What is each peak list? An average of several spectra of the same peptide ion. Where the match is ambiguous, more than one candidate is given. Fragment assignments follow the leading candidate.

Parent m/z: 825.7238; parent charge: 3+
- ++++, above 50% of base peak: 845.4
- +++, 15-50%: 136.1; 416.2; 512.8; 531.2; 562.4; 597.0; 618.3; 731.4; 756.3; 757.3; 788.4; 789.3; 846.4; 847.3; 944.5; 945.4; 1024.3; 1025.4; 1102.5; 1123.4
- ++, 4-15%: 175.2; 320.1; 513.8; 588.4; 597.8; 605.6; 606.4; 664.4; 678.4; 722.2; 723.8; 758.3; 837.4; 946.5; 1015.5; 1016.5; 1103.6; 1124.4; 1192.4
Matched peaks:
175.2	y1 +R
416.2	y3 +QI
531.2	y4 +D
618.3	y5 +S
731.4	y6 +L
788.4	y7 +G
845.4	y8 +G
944.5	y9 +V
1015.5	y10 +A
1102.5	y11 +S
756.3	b6
1024.3	b9 +PGN
512.8	b9^2
1123.4	b10 +V
562.4	b10^2
605.6	b11^2 +S
1192.4	b11-H2O
678.4	b12-H2O^2
722.2	b13-NH3^2 or b13-H2O^2
136.1	imm Y
757.3	b6+i
789.3	y7+i
846.4	y8+i
945.4	y9+i
1016.5	y10+i
1103.6	y11+i
1124.4	b10+i
Top candidate: NM[Oxidation]LHEDPGNVSYSAVGGLSDQIR (99%)
Mods: oxidation on M2
Elemental formula: C103H163N31O38S
Theoretical neutral mass: 2474.1496 Da
Explained intensity: 79%
Stretches of unproven order: N1-D6, P7-N9, Q21-I22

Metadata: Species of origin: Zea mays. MS2 fragmentation method: HCD. The fragment scans are low resolution (about ±0.5 m/z).